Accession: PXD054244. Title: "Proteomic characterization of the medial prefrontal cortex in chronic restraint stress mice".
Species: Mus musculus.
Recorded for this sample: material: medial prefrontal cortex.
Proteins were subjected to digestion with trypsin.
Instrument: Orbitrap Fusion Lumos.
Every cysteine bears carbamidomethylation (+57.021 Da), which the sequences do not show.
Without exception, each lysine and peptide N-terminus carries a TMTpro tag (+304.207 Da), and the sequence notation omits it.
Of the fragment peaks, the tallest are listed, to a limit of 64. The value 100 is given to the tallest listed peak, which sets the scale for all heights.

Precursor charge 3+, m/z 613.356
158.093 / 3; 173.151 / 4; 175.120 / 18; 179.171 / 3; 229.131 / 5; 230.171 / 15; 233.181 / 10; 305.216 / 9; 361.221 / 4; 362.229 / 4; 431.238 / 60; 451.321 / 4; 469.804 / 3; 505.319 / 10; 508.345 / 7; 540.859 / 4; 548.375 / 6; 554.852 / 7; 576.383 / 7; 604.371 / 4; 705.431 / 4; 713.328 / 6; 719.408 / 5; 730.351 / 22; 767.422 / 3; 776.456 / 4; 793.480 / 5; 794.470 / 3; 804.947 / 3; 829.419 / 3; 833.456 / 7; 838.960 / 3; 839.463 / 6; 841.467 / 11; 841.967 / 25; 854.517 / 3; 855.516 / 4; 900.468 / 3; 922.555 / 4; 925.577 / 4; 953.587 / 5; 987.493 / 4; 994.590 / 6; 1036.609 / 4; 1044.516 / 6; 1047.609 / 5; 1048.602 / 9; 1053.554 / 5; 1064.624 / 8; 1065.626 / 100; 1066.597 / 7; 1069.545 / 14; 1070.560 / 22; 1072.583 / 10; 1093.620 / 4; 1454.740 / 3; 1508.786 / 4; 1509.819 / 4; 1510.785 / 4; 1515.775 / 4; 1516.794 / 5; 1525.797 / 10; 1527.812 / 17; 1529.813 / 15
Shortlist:
- GKGSAVPSDGQAR | 0.99
Modifications: only the fixed ones; Calculated monoisotopic mass: 1837.0303 Da; Backbone bonds with an ion: 7 of 12; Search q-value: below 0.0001; Protein: Single-stranded DNA-binding protein 3 (Ssbp3, Q9D032); Taxon: Mus musculus
Matched peaks:
158.093 y1-NH3
175.120 y1
229.131 y2-NH3
305.216 cleaved tag
431.238 y4
469.804 b4++
505.319 b5++
554.852 b6++
713.328 y7-NH3
730.351 y7
829.419 y8
900.468 y9
987.493 y10
1044.516 y11